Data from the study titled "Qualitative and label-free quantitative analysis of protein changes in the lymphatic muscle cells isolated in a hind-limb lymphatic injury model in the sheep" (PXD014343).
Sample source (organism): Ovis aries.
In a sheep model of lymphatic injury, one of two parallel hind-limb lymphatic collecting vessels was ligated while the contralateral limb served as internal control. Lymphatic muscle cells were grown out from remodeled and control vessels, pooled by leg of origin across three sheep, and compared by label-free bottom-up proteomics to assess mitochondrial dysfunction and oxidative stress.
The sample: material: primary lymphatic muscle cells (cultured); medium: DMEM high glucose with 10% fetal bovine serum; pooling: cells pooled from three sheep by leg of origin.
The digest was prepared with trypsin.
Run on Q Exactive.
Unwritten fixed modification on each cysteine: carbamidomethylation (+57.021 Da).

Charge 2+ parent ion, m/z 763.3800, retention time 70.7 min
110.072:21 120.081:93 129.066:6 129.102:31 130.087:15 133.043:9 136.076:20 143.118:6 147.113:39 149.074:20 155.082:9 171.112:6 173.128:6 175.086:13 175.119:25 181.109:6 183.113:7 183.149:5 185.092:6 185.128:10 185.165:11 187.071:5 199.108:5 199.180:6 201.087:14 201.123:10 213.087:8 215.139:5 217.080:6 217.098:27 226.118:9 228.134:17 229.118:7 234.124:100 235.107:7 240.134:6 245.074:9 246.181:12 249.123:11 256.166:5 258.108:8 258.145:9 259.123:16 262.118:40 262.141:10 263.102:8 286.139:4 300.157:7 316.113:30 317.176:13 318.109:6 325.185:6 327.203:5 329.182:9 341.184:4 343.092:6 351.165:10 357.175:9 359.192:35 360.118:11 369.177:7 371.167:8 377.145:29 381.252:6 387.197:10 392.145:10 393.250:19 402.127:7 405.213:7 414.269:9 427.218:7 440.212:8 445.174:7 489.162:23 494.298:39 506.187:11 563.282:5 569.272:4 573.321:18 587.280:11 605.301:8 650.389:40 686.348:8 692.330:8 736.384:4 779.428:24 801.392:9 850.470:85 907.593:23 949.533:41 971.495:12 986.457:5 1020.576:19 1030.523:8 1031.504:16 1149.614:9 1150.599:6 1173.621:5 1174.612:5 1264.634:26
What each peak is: 120.08 [immonium F]; 129.10 [y1-18]; 130.09 [y1-17]; 143.12 [AV-28 internal]; 147.11 [y1]; 171.11 [AV internal]; 173.13 [VT-28 internal]; 183.11 [VT-18 internal]; 187.07 [EG internal]; 201.09 [EA internal]; 201.12 [VT internal]; 234.12 [a2]; 235.11 [FD-28 internal]; 240.13 [GVT-18 internal]; 246.18 [y2]; 249.12 [TF internal]; 258.11 [AEG internal]; 258.15 [GVT internal]; 262.12 [b2]; 263.10 [FD internal]; 286.14 [EGV internal]; 300.16 [EAV internal]; 316.11 [DEA internal]; 357.18 [VAEG internal]; 360.12 [b3-17]; 377.15 [b3]; 392.15 [FDE internal]; 393.25 [y3]; 405.21 [GVTF internal]; 489.16 [b4-17]; 494.30 [y4]; 506.19 [b4]; 650.39 [y6]; 779.43 [y7]; 850.47 [y8]; 949.53 [y9]; 1020.58 [y10]; 1149.61 [y11]; 1264.63 [y12]
Best hit: NFDEAVAEGVTFVK 99%
Elemental formula: C69H104N16O23 | Explained intensity: 59% | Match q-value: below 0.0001 | Order taken from the database: N1-F2, G9-V10